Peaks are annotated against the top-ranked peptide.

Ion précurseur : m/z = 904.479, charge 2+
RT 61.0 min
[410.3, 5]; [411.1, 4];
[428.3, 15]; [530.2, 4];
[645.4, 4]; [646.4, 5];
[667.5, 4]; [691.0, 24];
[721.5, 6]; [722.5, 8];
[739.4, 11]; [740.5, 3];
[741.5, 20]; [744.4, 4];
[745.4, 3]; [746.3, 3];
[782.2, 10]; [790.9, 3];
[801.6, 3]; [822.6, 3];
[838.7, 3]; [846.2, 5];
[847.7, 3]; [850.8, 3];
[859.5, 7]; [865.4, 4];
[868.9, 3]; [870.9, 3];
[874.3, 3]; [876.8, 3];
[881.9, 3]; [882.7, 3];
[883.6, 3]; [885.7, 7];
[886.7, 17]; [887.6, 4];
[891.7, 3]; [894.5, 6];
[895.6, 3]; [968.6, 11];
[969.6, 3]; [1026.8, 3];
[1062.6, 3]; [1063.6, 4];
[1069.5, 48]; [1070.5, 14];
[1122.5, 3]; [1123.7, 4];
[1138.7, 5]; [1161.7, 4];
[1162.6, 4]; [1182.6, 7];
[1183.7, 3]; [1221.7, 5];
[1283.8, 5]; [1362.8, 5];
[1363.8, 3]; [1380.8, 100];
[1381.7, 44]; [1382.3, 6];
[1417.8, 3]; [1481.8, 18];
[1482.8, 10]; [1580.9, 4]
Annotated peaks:
m/z 667.5: y5
m/z 968.6: y8 +ADD
m/z 1069.5: y9 +T
m/z 1182.6: y10 +I
m/z 1283.8: y11 +T
m/z 1380.8: y12 +P
m/z 691.0: y12 2+
m/z 1481.8: y13 +T
m/z 741.5: y13 2+
m/z 1580.9: y14 +V
m/z 428.3: b4
m/z 739.4: b7 +PTI
m/z 1417.8: b13
m/z 410.3: b4-H2O
m/z 721.5: b7-H2O
m/z 722.5: b7-NH3
m/z 894.5: b9-NH3
m/z 1123.7: b11-H2O
m/z 740.5: b7 iso1
m/z 969.6: y8 iso1
m/z 1070.5: y9 iso1
m/z 1183.7: y10 iso1
m/z 1381.7: y12 iso1
m/z 1482.8: y13 iso1
Candidates, best first:
  INVTPTITADDYIIMK - near certain, 99%
Intensity explained: 69%
Backbone bonds with an ion: 9 of 15
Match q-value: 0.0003
Stretches of unproven order: I1-N2, A9-D11, Y12-I13, I14-K16

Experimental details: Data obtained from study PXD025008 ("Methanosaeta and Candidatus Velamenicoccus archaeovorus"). For digestion, trypsin was used. The mass spectrometer used was LTQ Orbitrap Velos, with CID as the fragmentation method. The fragment scans are low resolution (about ±0.5 m/z).